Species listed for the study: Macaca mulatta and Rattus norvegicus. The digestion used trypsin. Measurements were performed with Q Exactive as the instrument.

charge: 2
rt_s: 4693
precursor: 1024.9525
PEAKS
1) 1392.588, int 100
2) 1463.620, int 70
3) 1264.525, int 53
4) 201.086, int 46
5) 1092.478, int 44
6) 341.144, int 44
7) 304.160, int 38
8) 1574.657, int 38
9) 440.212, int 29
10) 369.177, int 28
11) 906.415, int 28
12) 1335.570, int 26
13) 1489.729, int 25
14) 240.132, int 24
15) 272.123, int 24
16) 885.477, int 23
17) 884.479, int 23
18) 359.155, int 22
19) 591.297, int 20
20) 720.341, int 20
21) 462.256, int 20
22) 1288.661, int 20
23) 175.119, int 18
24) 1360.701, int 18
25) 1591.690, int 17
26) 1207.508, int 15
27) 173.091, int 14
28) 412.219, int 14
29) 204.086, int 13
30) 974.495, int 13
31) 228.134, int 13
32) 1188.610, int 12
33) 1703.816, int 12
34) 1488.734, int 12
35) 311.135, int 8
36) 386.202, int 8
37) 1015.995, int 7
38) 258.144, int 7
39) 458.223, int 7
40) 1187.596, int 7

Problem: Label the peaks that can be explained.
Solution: y4 = 462.256 | y5 +E = 591.297 | y6 +E = 720.341 | y7 +W = 906.415 | y9 +GE = 1092.478 | y10 +D = 1207.508 | y11 +G = 1264.525 | y12 +A = 1335.570 | y13 +G = 1392.588 | y14 +A = 1463.620 | y15 +Q = 1591.690 | b2 +AE = 201.086 | b3 +A = 272.123 | b4 +S = 359.155 | b5 +V = 458.223 | y15-NH3 = 1574.657 | b4-H2O = 341.144 | b5-H2O = 440.212 | a2 = 173.091 | internal-VQ = 228.134 | internal-ASV-H2O = 240.132 | internal-ASV = 258.144 | internal-ASVQ = 386.202

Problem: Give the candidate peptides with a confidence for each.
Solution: AEASVQAGAGDGEWEESEVK [secure]